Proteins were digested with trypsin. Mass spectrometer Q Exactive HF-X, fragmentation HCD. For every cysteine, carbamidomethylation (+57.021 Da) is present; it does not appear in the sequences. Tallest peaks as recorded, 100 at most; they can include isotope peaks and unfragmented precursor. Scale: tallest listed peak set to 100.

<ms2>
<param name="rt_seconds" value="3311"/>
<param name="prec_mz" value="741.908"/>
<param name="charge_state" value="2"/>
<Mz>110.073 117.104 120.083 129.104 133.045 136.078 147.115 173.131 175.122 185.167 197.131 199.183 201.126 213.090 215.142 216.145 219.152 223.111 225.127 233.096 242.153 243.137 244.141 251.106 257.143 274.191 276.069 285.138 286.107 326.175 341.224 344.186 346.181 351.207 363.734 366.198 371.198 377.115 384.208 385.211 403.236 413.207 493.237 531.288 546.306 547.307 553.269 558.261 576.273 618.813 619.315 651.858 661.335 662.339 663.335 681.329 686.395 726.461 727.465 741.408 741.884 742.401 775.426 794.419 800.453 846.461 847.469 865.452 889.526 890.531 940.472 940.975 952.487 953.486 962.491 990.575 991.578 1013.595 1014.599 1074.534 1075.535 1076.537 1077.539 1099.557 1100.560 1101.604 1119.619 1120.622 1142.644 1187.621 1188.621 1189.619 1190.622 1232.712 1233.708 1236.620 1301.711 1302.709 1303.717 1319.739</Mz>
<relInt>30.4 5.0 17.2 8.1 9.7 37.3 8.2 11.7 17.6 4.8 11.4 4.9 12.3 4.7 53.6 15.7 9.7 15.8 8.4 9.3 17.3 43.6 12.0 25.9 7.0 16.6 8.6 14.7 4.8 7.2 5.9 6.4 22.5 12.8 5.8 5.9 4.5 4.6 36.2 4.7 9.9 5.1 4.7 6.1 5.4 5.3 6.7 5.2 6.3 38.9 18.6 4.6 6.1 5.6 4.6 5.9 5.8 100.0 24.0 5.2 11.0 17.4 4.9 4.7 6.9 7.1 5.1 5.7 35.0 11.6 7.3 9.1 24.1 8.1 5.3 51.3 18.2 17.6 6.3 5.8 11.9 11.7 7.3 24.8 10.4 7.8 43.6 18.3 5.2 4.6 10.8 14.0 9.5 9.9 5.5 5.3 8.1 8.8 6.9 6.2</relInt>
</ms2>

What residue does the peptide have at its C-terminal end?
The residue is arginine (R).

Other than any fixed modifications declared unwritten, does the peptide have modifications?
No reportable modification.

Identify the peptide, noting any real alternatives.
1. YSIETYPLIEVR - almost certain

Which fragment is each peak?
175.122 [y1], 274.191 [y2], 403.236 [y3], 726.461 [y6], 363.734 [y6²⁺], 889.526 [y7], 990.575 [y8], 1119.619 [y9], 1232.712 [y10], 1319.739 [y11], 251.106 [b2], 493.237 [b4], 1101.604 [y9-H2O], 1302.709 [y11-NH3], 651.858 [y11-NH3²⁺], 233.096 [b2-H2O], 346.181 [b3-H2O], 576.273 [b5-H2O], 223.111 [a2], 326.175 [internal-IET-H2O], 344.186 [internal-IET], 136.078 [immonium Y], 727.465 [y6+i], 890.531 [y7+i], 991.578 [y8+i], 1120.622 [y9+i], 1233.708 [y10+i], 1303.717 [y11-NH3+i]

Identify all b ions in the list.
b2 and b4.

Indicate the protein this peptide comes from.
NAD kinase (ppnKA, A0A1D2LYB7, Brochothrix thermosphacta), residues 95 to 106.

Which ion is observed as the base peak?
The ion at m/z 726.461 is y6, corresponding to the last 6 residues (PLIEVR), charge 1+.